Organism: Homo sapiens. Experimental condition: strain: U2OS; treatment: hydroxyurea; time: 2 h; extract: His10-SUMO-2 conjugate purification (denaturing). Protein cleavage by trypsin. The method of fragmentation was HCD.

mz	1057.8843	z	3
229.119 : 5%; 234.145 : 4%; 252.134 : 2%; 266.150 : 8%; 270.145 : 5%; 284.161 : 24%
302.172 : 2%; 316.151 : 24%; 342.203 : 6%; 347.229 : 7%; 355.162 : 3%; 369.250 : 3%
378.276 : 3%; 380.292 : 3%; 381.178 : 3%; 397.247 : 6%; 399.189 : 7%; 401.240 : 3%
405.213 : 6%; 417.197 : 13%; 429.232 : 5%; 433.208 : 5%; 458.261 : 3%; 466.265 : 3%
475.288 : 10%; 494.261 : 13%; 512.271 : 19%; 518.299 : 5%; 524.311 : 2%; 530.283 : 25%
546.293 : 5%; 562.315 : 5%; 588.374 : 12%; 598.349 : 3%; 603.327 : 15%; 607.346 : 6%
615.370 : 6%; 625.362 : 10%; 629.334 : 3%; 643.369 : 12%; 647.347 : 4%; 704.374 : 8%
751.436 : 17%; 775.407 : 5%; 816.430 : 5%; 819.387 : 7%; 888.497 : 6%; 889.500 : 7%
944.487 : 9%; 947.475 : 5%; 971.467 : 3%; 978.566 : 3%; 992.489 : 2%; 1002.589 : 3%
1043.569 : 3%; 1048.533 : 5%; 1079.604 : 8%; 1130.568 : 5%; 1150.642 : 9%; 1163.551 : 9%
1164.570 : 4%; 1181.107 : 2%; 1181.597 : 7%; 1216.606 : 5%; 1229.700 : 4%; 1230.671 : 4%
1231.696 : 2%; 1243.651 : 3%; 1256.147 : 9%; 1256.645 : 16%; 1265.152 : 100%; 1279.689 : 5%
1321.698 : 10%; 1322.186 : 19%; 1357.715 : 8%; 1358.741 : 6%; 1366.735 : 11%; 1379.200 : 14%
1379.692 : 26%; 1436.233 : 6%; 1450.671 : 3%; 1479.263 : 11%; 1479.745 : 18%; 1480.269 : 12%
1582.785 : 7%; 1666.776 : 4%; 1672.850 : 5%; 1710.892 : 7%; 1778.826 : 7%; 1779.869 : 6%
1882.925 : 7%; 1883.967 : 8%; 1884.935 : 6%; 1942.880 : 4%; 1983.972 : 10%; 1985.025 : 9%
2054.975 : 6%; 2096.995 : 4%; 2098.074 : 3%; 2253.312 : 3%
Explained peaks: y2 +SK (234.145) | y3 +L (347.229) | y4 +Q (475.288) | y5 +L (588.374) | y6 +Y (751.436) | y8 +NI (978.566) | y9 +T (1079.604) | y10 +A (1150.642) | y11 +E (1279.689) | y12 +S (1366.735) | y14 +TD (1582.785) | y15 +K (1710.892) | y17 +GD (1882.925) | y18 +T (1983.972) | y18^2 (992.489) | y20^2 +YL (1130.568) | y21^2 +T (1181.107) | y22^2 +A (1216.606) | y23^2 +P (1265.152) | y24^2 +I (1321.698) | y25^2 +D (1379.200) | y27^2 +SL (1479.263) | b3 +LTS (302.172) | b5 +LD (530.283) | b6 +I (643.369) | y4-NH3 (458.261) | y23-H2O^2 (1256.147) | y23-NH3^2 (1256.645) | b3-H2O (284.161) | b4-H2O (397.247) | b5-H2O (512.271) | b6-H2O (625.362) | b16-H2O (1672.850) | a6 (615.370) | internal-LD (229.119) | internal-PAT-H2O (252.134) | internal-PAT (270.145) | internal-SLD (316.151) | internal-LDI (342.203) | internal-YLQ (405.213) | internal-TSLD (417.197) | internal-SLDI (429.232) | internal-PATY (433.208) | internal-IYLQ (518.299) | internal-PATYL (546.293) | y25^2 isotope (1379.692)
Rank 1: LTSLDIPATYLTGDKTDSEATNIYLQLSK
How sure: 0.99
Mods: none | Formula: C140H227N33O50 | Monoisotopic mass: 3170.6235 Da | Bonds covered: 22 of 28 | Protein: RecQ-like DNA helicase BLM (BLM, P54132) | Residues: 727-755 | Protein's organism: Homo sapiens | Neutral mass: 3170.631 Da | Order not shown by the fragments: L1-T2, Y10-L11, G13-D14, T16-D17, N22-I23, S28-K29